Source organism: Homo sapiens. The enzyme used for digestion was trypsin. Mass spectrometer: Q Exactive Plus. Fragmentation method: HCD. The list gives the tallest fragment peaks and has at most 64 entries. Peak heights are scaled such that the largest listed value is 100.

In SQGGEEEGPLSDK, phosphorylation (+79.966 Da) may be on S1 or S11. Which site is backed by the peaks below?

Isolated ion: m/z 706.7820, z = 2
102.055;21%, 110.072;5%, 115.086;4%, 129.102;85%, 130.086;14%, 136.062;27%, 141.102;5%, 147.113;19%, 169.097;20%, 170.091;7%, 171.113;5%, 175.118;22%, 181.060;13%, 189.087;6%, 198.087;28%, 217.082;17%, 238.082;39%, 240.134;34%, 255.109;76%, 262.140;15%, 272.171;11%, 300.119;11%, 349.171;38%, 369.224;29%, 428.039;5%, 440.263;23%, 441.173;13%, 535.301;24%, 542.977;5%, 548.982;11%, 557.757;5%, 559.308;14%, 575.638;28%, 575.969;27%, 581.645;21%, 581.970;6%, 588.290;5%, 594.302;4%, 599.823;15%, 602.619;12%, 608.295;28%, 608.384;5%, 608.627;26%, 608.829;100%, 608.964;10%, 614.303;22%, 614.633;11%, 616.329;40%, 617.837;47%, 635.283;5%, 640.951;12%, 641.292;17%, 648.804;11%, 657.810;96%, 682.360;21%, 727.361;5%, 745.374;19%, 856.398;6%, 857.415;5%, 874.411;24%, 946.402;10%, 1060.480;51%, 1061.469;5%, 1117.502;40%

The modification must be on S1, not on S11, to fit y6 at 616.329, y10 at 1060.480 and y11 at 1117.502. Assigned site S1: S(ph)QGGEEEGPLSDK.

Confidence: 99%
What each peak is: [(102.055, "immonium E"), (129.102, "y1-H2O"), (130.086, "y1-NH3"), (147.113, "y1"), (198.087, "b2-H3PO4"), (255.109, "b3-H3PO4"), (262.140, "y2"), (349.171, "y3"), (441.173, "b5-H3PO4"), (559.308, "y5"), (616.329, "y6"), (727.361, "y7-H2O"), (745.374, "y7"), (856.398, "y8-H2O"), (874.411, "y8"), (1060.480, "y10"), (1117.502, "y11")]